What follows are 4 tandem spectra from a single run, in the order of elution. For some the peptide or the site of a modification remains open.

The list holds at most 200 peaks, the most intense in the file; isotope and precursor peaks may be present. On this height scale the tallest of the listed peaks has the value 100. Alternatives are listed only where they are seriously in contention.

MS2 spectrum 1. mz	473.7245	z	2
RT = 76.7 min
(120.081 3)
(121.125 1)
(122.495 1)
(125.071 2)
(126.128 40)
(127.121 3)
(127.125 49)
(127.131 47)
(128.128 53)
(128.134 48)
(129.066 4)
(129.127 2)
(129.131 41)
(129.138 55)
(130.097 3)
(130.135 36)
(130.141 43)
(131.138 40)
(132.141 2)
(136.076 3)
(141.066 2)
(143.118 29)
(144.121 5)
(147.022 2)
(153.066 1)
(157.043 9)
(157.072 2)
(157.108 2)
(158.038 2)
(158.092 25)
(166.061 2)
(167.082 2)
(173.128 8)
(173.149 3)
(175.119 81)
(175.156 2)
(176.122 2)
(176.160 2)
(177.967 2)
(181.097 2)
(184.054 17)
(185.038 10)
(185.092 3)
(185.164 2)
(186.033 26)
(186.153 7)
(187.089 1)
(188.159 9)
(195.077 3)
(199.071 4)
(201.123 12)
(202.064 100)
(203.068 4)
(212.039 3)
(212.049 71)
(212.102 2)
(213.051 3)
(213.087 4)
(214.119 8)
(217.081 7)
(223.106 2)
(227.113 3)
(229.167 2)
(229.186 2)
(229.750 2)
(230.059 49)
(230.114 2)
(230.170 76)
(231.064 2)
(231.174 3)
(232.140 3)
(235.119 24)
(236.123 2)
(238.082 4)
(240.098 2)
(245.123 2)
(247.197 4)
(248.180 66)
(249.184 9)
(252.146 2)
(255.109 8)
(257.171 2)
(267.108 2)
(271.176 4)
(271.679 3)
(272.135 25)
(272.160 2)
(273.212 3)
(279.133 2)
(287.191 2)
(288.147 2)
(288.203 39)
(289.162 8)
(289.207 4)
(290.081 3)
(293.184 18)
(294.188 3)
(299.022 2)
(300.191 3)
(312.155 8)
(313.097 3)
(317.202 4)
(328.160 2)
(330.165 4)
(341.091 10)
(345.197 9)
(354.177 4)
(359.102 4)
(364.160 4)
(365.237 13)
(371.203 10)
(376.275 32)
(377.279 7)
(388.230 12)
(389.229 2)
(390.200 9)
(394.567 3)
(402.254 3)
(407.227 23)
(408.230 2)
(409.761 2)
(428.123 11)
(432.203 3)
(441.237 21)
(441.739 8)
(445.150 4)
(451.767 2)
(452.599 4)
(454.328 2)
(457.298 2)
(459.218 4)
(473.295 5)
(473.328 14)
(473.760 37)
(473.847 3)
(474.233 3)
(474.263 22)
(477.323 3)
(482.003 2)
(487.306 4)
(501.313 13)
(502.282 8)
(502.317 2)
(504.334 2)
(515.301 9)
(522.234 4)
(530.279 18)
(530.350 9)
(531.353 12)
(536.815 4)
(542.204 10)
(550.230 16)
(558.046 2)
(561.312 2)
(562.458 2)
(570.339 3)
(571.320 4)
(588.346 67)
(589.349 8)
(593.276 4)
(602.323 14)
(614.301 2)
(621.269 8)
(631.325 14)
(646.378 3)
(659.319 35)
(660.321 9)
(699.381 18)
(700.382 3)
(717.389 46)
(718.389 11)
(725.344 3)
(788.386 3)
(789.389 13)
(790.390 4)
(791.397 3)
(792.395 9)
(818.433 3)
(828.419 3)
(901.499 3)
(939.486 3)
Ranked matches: unknown
Neutral mass: 945.434 Da

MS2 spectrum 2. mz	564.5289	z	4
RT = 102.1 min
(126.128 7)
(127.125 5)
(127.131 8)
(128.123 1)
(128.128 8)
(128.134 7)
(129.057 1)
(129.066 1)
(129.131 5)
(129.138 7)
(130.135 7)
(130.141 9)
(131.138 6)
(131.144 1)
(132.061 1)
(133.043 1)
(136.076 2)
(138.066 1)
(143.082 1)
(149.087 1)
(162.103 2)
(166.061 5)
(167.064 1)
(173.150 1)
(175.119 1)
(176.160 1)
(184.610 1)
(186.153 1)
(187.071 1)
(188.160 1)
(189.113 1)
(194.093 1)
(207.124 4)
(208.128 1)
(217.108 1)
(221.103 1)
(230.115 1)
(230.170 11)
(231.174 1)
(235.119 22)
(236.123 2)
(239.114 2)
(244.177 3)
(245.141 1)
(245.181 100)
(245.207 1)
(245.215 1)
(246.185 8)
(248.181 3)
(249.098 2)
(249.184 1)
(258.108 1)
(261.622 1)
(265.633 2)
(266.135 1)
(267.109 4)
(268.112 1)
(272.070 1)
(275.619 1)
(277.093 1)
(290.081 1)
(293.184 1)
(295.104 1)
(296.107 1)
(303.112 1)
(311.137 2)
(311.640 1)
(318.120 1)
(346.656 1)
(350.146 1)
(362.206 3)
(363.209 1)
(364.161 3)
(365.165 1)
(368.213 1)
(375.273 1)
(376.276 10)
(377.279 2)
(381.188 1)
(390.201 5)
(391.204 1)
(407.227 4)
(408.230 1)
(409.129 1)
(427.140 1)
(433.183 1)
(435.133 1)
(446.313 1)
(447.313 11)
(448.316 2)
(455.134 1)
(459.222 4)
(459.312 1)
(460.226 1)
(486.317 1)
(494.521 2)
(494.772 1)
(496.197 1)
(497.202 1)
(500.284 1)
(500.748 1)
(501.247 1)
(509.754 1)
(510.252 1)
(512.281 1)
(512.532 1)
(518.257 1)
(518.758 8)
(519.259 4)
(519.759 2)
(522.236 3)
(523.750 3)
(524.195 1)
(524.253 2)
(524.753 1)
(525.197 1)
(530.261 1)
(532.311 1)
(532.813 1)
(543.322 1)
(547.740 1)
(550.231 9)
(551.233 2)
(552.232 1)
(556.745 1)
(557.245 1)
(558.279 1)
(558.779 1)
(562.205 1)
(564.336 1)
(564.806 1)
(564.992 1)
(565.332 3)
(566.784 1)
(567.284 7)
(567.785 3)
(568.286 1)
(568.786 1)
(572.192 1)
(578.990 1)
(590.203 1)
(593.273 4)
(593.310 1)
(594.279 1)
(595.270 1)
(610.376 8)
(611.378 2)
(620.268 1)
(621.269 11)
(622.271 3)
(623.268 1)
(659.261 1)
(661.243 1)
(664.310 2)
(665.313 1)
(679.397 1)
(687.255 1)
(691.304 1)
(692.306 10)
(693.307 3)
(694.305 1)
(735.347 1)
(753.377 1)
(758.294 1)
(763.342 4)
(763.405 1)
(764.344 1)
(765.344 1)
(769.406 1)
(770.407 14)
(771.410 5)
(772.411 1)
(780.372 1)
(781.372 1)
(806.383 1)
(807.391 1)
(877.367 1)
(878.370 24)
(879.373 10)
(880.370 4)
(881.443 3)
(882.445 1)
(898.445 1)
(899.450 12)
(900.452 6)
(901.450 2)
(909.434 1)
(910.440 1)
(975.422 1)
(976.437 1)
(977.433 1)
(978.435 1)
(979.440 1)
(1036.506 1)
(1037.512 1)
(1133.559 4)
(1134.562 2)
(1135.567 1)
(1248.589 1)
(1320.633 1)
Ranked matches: unknown
Neutral mass: 2254.086 Da

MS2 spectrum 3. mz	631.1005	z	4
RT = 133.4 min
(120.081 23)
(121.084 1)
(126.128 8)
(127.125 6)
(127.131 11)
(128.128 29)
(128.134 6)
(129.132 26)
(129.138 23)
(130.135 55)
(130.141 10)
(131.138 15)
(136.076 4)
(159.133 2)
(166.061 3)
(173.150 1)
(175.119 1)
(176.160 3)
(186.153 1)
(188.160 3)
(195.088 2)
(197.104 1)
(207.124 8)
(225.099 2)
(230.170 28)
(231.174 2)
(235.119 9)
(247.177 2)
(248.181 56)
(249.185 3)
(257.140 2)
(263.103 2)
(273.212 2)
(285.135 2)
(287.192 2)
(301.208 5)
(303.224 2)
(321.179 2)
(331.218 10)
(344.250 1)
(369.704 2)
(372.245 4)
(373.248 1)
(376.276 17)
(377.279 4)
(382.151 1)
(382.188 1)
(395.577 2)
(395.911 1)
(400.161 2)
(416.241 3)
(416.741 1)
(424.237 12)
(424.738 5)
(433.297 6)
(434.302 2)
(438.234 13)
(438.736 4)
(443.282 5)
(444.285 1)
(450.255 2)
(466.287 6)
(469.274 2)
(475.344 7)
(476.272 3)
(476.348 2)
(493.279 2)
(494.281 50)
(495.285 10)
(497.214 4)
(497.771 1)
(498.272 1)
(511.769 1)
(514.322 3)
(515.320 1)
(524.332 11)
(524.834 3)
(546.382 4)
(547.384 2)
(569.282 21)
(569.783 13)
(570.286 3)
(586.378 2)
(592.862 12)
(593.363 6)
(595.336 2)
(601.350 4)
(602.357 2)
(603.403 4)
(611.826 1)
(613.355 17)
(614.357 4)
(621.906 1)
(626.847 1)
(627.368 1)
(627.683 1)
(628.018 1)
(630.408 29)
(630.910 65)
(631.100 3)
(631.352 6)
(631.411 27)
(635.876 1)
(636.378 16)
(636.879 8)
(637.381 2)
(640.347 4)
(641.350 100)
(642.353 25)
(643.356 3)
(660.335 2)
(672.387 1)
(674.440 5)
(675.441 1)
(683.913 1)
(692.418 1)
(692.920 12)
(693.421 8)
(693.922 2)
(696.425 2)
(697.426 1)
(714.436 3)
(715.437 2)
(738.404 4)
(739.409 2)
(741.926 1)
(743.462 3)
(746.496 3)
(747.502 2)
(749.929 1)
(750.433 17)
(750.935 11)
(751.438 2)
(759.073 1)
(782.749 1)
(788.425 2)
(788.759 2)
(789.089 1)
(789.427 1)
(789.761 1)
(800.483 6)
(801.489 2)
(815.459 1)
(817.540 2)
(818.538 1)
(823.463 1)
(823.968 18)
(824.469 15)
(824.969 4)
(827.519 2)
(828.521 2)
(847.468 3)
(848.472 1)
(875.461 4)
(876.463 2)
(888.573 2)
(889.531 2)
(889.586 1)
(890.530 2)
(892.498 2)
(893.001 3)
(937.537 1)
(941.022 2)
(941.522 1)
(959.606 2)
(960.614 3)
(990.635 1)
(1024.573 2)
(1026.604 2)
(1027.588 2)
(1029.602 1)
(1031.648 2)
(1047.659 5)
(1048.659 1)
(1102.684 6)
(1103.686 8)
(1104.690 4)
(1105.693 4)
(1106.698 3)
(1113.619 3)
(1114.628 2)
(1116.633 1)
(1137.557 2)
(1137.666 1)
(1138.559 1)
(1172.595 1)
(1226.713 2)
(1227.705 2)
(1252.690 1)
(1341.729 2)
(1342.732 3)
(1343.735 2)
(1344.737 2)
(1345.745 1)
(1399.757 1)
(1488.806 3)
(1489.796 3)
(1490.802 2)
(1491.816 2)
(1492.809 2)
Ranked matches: unknown
Neutral mass: 2520.373 Da

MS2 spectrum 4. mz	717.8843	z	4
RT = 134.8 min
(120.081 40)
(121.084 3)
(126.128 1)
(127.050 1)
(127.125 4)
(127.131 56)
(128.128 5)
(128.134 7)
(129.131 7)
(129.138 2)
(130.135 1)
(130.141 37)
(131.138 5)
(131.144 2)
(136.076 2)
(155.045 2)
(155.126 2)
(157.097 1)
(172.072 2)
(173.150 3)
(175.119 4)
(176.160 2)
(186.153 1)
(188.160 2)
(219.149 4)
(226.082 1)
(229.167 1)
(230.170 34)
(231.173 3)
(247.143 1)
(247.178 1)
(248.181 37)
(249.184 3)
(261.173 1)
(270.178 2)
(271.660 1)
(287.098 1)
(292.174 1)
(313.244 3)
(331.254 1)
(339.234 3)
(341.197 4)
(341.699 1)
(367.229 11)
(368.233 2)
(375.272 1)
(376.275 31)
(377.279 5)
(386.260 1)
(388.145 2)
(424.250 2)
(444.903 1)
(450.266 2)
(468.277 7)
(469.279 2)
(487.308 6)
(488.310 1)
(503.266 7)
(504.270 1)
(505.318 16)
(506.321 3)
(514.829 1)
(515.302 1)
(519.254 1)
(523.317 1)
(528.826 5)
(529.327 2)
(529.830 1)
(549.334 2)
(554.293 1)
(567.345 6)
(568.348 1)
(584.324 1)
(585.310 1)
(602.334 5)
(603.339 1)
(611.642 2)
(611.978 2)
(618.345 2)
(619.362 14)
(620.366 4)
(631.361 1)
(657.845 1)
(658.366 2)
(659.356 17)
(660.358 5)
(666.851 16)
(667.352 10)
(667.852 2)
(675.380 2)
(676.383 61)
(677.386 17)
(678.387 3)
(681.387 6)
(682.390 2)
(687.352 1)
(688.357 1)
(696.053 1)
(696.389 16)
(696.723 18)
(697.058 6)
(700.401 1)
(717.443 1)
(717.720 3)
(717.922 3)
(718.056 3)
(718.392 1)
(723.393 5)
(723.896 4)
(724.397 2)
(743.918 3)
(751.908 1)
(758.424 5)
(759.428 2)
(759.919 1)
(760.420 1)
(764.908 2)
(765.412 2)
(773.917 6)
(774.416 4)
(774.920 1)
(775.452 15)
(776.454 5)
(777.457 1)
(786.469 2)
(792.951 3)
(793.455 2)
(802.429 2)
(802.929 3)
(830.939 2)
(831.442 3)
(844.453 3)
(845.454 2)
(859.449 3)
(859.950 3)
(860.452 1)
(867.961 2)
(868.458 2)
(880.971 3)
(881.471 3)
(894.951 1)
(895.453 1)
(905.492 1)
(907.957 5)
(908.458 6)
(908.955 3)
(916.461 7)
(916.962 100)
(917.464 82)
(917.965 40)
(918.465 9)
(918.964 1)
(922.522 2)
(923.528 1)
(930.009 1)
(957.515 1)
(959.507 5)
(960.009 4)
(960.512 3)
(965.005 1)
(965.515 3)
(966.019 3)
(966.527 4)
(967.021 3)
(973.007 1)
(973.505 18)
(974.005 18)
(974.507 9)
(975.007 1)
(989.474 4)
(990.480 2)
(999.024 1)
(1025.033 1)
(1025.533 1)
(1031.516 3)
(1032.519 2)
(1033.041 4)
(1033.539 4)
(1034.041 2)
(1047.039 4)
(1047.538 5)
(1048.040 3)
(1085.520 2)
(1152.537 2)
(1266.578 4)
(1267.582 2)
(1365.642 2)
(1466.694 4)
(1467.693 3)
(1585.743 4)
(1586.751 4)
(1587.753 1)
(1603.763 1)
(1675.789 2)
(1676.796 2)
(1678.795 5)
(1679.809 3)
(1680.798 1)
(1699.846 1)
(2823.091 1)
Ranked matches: none found
Neutral mass: 2867.508 Da

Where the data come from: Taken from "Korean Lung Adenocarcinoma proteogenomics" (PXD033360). Taxon: Homo sapiens. Conditions of this sample: material: lung tissue; clinical group: never-smoker lung adenocarcinoma without EGFR or ALK alteration; extract: tryptic peptides, high-pH reversed-phase fraction, global proteome; fraction: 1. Proteins were proteolysed with trypsin. Setup: Q Exactive, HCD.